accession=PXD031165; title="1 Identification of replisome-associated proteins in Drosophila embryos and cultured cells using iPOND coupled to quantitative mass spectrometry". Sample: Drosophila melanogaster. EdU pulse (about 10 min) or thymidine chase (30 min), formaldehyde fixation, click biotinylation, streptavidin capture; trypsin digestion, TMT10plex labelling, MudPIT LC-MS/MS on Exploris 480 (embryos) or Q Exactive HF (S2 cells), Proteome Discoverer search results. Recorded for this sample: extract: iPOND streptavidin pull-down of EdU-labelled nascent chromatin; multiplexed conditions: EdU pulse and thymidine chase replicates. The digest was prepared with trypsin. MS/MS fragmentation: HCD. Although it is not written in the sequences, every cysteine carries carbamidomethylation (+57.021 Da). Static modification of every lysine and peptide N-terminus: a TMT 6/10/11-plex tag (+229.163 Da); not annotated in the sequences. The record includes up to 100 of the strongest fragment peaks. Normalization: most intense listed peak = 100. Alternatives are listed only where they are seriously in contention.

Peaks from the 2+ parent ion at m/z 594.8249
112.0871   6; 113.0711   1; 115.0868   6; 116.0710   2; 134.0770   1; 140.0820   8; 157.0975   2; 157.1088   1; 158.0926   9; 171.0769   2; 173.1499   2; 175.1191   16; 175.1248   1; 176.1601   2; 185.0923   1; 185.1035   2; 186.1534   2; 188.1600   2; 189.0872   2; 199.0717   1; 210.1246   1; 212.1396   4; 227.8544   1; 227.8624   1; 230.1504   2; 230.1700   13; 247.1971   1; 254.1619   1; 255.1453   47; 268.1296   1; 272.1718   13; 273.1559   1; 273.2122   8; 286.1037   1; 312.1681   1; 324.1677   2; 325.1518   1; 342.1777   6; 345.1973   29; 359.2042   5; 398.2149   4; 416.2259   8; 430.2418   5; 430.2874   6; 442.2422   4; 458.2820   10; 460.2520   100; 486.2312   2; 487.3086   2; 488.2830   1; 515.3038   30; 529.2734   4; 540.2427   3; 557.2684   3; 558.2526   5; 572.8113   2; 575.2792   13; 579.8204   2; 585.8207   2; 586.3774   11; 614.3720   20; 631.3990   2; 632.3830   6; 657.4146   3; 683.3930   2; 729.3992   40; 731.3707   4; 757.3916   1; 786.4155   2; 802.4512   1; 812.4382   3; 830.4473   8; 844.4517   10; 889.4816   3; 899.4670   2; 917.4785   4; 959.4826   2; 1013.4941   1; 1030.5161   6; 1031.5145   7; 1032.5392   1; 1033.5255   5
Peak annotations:
112.0871 → imm(R-NH3)
157.0975 → int GV
157.1088 → y1-H2O+
158.0926 → y1-NH3+
171.0769 → int TS-H2O
175.1191 → y1+
185.0923 → int SP
189.0872 → int TS
230.1700 → cleaved tag
254.1619 → y2-H2O+
255.1453 → y2-NH3+
272.1718 → y2+
342.1777 → y3-NH3+
345.1973 → b1+
359.2042 → y3+
430.2874 → a2+
442.2422 → y4-H2O+
458.2820 → b2+
460.2520 → y4+
487.3086 → a3+
515.3038 → b3+
557.2684 → y5-H2O+
558.2526 → y5-NH3+
575.2792 → y5+
585.8207 → p-H2O++
586.3774 → a4+
614.3720 → b4+
729.3992 → b5+
731.3707 → y7+
802.4512 → a6+
812.4382 → b6-H2O+
830.4473 → b6+
844.4517 → y8+
889.4816 → a7+
899.4670 → b7-H2O+
917.4785 → b7+
Possible sequences: {"DLGVDTSPR": "99%"}
Mods: only the fixed ones | Theoretical neutral mass: 1187.6349 Da | Share of listed intensity explained: 77% | Cleavages seen: 8 of 8 | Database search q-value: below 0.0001 | Source protein: Electron transfer flavoprotein subunit beta (Etfb, Q8MR58) | Location: 212-220 | Neutral mass: 1187.635 Da